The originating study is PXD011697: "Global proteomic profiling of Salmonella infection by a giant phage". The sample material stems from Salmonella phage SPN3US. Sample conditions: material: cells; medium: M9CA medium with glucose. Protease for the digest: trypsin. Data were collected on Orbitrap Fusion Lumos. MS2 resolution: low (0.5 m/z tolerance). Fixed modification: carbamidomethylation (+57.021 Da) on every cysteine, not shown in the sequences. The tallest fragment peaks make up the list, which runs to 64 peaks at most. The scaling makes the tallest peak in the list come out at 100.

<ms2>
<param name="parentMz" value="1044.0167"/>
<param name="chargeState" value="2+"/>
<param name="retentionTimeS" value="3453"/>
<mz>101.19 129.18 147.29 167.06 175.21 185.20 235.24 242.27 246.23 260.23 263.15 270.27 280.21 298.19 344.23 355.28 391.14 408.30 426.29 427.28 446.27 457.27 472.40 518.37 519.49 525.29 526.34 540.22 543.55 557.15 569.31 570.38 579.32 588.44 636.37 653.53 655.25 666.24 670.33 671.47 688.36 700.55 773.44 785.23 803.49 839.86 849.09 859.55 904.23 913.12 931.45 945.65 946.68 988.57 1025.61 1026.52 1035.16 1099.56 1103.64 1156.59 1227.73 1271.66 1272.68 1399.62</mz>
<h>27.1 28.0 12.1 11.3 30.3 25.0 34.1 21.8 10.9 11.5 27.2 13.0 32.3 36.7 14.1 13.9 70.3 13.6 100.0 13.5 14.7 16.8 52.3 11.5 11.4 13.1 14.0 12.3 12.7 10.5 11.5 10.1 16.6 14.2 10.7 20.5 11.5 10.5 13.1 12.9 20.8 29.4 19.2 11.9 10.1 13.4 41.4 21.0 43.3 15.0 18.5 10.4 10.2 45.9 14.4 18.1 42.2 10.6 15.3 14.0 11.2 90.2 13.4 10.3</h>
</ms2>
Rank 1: MMQPSIKPADEGSAGDIIAR
Estimated probability: 99%
Molecular formula: C87H147N25O30S2
Theoretical neutral mass: 2086.0187 Da
Mass error: +0.1 ppm
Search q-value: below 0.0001
Observed mass: 2086.019 Da
Order not fixed by the main ion series: P4-I6, P8-A9, G12-D16
Fragment matches: 175.21 y1, 246.23 y2, 472.40 y4, 859.55 y9, 988.57 y10, 1103.64 y11, 1271.66 y13, 636.37 y13²⁺, 700.55 y14²⁺, 849.09 y17²⁺, 263.15 b2, 391.14 b3, 688.36 b6, 1099.56 b10, 1156.59 y12-H2O, 904.23 y18-H2O²⁺, 670.33 b6-H2O, 235.24 a2, 1035.16 precursor-H2O²⁺, 1272.68 y13 isotope